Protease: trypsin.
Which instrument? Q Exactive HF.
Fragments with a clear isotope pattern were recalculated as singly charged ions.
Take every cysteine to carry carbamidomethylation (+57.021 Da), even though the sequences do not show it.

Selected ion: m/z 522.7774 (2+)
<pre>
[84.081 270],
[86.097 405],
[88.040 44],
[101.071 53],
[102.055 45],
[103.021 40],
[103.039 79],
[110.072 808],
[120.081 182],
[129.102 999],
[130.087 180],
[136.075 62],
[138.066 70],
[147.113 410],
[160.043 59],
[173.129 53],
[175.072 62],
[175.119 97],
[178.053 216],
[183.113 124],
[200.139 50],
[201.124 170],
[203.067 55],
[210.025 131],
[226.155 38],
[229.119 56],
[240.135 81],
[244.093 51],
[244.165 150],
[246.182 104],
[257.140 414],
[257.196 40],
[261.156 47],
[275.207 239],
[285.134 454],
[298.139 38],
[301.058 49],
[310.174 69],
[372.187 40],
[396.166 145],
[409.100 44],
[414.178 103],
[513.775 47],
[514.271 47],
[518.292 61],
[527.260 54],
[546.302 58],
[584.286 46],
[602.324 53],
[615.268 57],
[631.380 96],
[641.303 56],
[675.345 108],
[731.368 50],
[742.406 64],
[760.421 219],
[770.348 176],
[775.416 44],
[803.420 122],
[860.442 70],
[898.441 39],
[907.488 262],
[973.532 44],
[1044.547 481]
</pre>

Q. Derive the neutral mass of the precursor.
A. The calculation (m/z − 1.00728) × 2 returns 1043.540 Da.

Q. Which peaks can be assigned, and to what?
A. K-NH3 immonium = 84.081 | L/I immonium = 86.097 | E immonium = 102.055 | H immonium = 110.072 | F immonium = 120.081 | y(1)-H2O = 129.102 | y(1)-NH3 = 130.087 | y(1) = 147.113 | internal GGE = 244.093 | a(2) = 257.140 | y(2)-H2O = 257.196 | y(2) = 275.207 | b(2) = 285.134 | internal GGEK = 372.187 | b(3)-H2O = 396.166 | b(3) = 414.178 | precursor-H2O 2+ = 513.775 | precursor-NH3 2+ = 514.271 | y(5) = 518.292 | b(4) = 527.260 | b(5) = 584.286 | y(6) = 631.380 | b(6) = 641.303 | y(7)-H2O = 742.406 | y(7) = 760.421 | b(7) = 770.348 | b(8) = 898.441 | y(8) = 907.488 | precursor = 1044.547

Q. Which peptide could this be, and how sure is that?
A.
#1 HFELGGEKK, very high

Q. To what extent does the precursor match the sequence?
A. The deviation from the calculated m/z of 522.7773 is +0.2 ppm.

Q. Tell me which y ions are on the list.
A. y1, y2, y5, y6, y7 and y8.